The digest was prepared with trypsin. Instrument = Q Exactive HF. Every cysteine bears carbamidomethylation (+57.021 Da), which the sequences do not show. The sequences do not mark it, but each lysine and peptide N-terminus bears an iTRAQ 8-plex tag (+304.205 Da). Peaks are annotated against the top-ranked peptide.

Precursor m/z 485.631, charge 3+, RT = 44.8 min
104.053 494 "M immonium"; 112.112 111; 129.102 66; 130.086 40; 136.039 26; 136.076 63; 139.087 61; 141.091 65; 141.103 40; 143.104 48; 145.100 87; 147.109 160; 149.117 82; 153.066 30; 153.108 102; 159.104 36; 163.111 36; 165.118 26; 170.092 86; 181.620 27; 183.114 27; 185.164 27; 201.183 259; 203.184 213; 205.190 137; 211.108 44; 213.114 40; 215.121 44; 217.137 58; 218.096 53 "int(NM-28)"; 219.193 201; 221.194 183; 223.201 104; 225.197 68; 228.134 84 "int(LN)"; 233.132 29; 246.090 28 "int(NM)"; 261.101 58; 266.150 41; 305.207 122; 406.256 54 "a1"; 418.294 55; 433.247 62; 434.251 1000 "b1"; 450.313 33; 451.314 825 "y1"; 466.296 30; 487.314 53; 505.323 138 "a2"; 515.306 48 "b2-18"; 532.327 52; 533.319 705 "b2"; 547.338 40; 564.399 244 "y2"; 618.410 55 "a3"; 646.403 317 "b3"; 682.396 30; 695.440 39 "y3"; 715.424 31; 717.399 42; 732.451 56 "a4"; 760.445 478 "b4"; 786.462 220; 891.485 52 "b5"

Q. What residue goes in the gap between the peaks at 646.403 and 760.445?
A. The observed gap, 114.042, agrees with the residue mass of asparagine (N), 114.043.

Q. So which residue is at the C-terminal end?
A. K, that is, lysine.

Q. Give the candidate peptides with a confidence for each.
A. EVLNMLK
Confidence: 0.98

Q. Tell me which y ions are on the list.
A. y1, y2 and y3.

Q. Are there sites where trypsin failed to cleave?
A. No missed sites.